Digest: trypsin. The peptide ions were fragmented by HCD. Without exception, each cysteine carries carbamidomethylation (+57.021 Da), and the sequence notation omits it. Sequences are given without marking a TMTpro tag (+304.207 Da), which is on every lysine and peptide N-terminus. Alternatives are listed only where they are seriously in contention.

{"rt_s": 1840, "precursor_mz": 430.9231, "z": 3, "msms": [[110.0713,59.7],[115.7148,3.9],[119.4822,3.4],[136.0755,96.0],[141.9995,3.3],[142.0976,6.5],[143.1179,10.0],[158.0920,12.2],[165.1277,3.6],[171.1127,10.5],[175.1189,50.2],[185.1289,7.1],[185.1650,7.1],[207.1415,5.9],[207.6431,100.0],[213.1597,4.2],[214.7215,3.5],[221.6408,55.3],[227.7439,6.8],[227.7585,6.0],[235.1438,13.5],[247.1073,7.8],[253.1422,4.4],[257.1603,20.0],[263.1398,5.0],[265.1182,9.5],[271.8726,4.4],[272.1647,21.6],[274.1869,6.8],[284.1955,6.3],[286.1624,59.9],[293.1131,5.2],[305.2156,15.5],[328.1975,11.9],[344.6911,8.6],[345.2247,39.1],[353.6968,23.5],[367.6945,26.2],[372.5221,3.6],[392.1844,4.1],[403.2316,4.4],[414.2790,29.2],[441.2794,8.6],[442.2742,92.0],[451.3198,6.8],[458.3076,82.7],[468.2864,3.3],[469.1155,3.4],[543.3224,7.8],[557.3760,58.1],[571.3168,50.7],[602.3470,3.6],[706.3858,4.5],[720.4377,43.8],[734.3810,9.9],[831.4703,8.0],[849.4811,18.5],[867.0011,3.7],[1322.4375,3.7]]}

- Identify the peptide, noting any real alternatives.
  #1 HEYVLAVR - very strong

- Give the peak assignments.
  110.0713 [immonium H], 136.0755 [immonium Y], 143.1179 [int(AV-28)], 158.0920 [y1-17], 171.1127 [int(AV)], 175.1189 [y1], 185.1289 [int(LA)], 185.1650 [int(VL-28)], 213.1597 [int(VL)], 221.6408 [b1^2], 235.1438 [int(YV-28)], 257.1603 [y2-17], 263.1398 [int(YV)], 265.1182 [int(EY-28)], 274.1869 [y2], 284.1955 [int(VLA)], 286.1624 [b2^2], 293.1131 [int(EY)], 305.2156 [intact tag], 328.1975 [y3-17], 345.2247 [y3], 367.6945 [b3^2], 392.1844 [int(EYV)], 414.2790 [a1], 441.2794 [y4-17], 442.2742 [b1], 458.3076 [y4], 543.3224 [a2], 557.3760 [y5], 571.3168 [b2], 706.3858 [a3], 720.4377 [y6], 734.3810 [b3], 831.4703 [y7-18], 849.4811 [y7]

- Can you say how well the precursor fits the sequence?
  Compared with the calculated m/z (430.9212), the error amounts to +4.5 ppm.